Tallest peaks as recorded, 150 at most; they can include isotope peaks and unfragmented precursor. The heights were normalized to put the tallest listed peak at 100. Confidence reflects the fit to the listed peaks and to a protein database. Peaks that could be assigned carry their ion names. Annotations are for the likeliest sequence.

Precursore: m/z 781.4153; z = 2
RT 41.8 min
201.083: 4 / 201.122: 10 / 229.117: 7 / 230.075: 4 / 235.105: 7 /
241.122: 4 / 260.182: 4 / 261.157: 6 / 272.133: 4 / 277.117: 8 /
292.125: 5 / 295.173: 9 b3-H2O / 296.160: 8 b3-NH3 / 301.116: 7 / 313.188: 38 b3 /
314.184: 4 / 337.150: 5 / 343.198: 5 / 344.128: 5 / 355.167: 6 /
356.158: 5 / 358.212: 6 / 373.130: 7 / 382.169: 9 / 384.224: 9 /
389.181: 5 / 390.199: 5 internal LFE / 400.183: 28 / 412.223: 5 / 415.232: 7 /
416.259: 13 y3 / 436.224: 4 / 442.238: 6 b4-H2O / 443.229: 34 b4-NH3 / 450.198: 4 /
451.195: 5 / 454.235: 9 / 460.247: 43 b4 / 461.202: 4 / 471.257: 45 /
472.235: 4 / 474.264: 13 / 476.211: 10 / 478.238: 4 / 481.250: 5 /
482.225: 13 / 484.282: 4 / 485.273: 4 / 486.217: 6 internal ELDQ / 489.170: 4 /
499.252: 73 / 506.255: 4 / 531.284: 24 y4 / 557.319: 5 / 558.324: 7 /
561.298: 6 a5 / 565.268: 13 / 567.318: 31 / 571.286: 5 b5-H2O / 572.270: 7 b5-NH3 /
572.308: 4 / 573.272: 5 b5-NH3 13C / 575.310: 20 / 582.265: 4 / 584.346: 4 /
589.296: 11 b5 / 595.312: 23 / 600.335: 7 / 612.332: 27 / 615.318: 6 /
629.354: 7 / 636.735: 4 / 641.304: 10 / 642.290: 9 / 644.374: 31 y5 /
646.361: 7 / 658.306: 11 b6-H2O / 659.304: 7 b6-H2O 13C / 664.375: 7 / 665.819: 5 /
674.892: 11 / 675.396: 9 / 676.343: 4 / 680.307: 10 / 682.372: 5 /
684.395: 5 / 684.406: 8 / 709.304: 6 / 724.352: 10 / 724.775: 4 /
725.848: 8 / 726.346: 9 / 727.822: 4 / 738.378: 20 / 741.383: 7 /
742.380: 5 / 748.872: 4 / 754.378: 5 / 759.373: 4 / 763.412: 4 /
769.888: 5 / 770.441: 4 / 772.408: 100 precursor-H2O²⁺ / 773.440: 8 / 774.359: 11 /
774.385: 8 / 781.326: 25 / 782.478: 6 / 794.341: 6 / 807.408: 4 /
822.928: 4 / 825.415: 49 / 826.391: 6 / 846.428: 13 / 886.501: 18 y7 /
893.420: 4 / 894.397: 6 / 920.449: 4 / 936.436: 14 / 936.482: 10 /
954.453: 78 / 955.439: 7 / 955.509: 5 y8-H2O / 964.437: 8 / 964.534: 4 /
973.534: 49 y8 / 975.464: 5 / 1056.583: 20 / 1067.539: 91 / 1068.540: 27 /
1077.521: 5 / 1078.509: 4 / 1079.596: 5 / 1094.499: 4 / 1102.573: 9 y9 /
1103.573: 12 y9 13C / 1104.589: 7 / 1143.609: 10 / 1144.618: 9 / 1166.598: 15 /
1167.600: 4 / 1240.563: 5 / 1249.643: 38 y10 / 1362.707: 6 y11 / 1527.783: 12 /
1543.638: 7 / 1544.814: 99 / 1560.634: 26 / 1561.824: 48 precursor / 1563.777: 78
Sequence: QALFESIELDQIR
Confidence: 0.99
Mods: none | Chemical formula: C69H112N18O23 | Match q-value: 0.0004 | Organism: Caulobacter vibrioides | Neutral mass: 1560.816 Da | Specificity: one end was not made by the enzyme

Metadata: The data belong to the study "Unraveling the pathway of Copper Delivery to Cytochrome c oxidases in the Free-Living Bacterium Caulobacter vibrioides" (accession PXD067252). Source species: Caulobacter vibrioides NA1000. The sample: strain: NA1000; material: whole cells. The peptides come from proteins digested with trypsin. Spectrometer: timsTOF Pro.